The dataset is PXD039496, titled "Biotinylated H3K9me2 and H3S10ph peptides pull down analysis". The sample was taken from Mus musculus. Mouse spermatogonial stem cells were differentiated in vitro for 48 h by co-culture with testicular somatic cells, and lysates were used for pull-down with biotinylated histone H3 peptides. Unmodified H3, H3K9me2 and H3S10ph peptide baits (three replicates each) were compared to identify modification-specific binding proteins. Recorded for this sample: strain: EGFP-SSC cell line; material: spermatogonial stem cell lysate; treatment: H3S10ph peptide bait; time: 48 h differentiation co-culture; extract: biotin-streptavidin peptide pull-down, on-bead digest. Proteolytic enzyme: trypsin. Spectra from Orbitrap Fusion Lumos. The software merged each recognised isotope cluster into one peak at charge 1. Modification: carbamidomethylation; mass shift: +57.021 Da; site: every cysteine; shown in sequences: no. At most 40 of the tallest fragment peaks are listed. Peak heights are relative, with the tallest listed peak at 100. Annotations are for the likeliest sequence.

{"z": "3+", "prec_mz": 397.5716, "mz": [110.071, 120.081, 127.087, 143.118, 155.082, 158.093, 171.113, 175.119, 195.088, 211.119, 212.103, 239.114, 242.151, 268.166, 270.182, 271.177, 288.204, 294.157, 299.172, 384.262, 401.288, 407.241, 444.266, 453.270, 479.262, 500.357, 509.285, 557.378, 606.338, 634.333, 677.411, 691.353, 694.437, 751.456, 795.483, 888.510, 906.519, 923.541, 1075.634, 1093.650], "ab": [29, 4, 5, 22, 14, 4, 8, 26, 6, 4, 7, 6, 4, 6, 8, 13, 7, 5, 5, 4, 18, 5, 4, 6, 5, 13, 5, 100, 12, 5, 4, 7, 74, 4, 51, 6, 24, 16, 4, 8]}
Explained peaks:
mz,ion
175.119,y(1)
288.204,y(2)
401.288,y(3)
500.357,y(4)
557.378,y(5)
694.437,y(6)
795.483,y(7)
923.541,y(8)
1093.650,y(10)
155.082,b(2)
268.166,b(3)
634.333,b(6)
691.353,b(7)
158.093,y(1)-NH3
271.177,y(2)-NH3
384.262,y(3)-NH3
677.411,y(6)-NH3
906.519,y(8)-NH3
453.270,y(8)-H2O^2
1075.634,y(10)-H2O
479.262,b(5)-H2O
127.087,a(2)
606.338,a(6)
143.118,internal GL-CO
171.113,internal GL
195.088,internal HG
211.119,internal TH-CO
239.114,internal TH
242.151,internal LQ
270.182,internal GVI
294.157,internal HGV
299.172,internal GLQ
407.241,internal HGVI
110.071,immonium H
Suggested sequence: PGLQTHGVIIR [secure, 99%]
Precursor mass error: -0.1 ppm
Explained intensity: 95%
Cleavages seen: 10 of 10
Protein's organism: Mus musculus